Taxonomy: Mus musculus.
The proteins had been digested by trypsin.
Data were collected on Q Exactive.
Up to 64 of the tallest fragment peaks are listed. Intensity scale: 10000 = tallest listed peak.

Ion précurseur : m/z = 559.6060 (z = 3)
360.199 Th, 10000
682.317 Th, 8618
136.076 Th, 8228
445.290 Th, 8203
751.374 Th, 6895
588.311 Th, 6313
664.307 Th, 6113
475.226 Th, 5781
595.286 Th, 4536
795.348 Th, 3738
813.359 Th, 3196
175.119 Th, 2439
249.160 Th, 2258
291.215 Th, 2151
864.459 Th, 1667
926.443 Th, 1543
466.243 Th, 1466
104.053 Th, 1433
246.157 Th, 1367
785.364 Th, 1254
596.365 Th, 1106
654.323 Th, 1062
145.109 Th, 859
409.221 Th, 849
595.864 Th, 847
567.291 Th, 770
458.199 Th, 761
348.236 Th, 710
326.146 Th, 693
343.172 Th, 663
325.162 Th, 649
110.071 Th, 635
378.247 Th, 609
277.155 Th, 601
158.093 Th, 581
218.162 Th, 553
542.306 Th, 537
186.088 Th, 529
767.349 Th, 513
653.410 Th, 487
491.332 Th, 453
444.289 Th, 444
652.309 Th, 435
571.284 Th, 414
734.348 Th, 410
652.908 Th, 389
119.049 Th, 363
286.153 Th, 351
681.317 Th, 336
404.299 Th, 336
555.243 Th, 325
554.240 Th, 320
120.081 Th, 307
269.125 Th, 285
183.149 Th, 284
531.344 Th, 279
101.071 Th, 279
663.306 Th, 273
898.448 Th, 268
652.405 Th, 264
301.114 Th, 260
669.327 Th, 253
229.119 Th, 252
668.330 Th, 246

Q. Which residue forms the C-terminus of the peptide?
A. R, that is, arginine.

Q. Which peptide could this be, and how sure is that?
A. (itraq4)-TYGESMLYLDGQR
Estimated confidence: 99%

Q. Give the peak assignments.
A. immonium Q = 101.071, immonium M = 104.053, immonium Y = 136.076, tag ion = 145.109, y1-NH3 = 158.093, y1 = 175.119, int GQ = 186.088, a1 = 218.162, int LD = 229.119, b1 = 246.157, int LY-CO = 249.160, int LY = 277.155, y2-NH3 = 286.153, int DGQ = 301.114, y3-NH3 = 343.172, y3 = 360.199, b2 = 409.221, y4-NH3 = 458.199, b3 = 466.243, y4 = 475.226, a4 = 567.291, y5-NH3 = 571.284, y5 = 588.311, b4 = 595.286, a5 = 654.323, b5-H2O = 664.307, b5 = 682.317, y6-NH3 = 734.348, y6 = 751.374, a6 = 785.364, b6-H2O = 795.348, b6 = 813.359, y7 = 864.459, a7 = 898.448, b7 = 926.443